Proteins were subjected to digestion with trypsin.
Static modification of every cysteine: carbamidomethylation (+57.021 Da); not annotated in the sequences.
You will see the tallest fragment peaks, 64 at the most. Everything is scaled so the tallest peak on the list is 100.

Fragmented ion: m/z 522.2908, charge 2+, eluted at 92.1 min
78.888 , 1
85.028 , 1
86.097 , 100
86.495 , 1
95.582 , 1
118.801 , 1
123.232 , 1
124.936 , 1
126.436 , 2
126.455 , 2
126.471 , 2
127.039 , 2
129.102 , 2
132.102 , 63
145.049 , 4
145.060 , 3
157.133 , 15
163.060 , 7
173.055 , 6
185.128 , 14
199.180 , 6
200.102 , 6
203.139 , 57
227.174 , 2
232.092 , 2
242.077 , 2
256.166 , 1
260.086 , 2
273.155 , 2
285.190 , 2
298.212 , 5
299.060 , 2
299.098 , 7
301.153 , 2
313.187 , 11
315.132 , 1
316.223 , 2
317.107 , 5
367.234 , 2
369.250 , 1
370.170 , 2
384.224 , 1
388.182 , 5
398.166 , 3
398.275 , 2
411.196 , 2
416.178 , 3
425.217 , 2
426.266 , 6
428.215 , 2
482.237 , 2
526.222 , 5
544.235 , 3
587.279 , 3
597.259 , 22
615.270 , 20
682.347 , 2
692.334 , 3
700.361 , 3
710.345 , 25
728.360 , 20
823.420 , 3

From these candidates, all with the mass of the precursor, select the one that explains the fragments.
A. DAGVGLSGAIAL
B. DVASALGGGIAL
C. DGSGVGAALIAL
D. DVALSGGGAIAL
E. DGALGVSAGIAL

C, that is, DGSGVGAALIAL. b and y ions matched to peaks: 4 for A, 4 for B, 10 for C, 4 for D and 5 for E.

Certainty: very high
Ion assignments:
ion	m/z
immonium L/I	86.097
y1+	132.102
y2+	203.139
b9-H2O+	710.345
b8-H2O+	597.259
b8+	615.270
b9+	728.360
y2-H2O+	185.128
int. GAAL	313.187
b4-H2O+	299.098
b2+	173.055
int. LI-CO	199.180
int. GAA	200.102
y3-H2O+	298.212
a5+	388.182
b4+	317.107
b7-H2O+	526.222
b5+	416.178
a9+	700.361
a2+	145.060
b7+	544.235
a8+	587.279
b5-H2O+	398.166
a3+	232.092
int. GSGV	301.153
b3+	260.086
y3+	316.223
int. LI	227.174
b3-H2O+	242.077
int. AAL	256.166
int. AALI	369.250